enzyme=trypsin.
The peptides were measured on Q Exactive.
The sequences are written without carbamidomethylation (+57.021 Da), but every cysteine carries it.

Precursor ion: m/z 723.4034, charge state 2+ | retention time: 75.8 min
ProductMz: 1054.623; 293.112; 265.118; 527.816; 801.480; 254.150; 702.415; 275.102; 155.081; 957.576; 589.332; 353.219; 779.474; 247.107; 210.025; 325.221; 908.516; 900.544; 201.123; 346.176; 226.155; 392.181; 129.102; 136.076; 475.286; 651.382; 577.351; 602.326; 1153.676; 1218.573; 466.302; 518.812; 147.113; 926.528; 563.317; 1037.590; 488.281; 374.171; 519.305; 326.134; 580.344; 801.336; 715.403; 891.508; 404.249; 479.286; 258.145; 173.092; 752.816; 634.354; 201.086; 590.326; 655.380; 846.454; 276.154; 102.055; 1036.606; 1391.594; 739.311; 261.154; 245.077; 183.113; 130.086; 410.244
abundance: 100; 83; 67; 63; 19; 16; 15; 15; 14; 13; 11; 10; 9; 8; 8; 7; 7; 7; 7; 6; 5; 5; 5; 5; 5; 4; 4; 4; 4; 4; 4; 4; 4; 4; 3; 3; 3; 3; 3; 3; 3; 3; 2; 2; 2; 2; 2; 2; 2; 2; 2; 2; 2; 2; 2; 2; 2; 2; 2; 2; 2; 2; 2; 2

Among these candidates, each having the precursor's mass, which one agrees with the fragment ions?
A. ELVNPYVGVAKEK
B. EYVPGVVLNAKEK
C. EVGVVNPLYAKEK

Selected: B, EYVPGVVLNAKEK. b and y ion matches: 4 for A, 16 for B and 4 for C.

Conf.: 99%
Peak annotations: a(1) = 102.06, y(1)-H2O = 129.10, y(1)-NH3 = 130.09, immonium Y = 136.08, y(1) = 147.11, int. PG = 155.08, int. VPG = 254.15, y(2)-H2O = 258.15, a(2) = 265.12, b(2)-H2O = 275.10, y(2) = 276.15, b(2) = 293.11, int. VPGV = 353.22, b(3)-H2O = 374.17, b(3) = 392.18, y(3) = 404.25, int. PGVVL = 466.30, y(4) = 475.29, y(9)²⁺ = 479.29, y(10)-H2O²⁺ = 518.81, y(10)-NH3²⁺ = 519.31, y(10)²⁺ = 527.82, y(11)²⁺ = 577.35, int. PGVVLN = 580.34, y(5) = 589.33, y(6) = 702.42, y(7) = 801.48, y(8) = 900.54, y(9) = 957.58, y(10)-H2O = 1036.61, y(10)-NH3 = 1037.59, y(10) = 1054.62, y(11) = 1153.68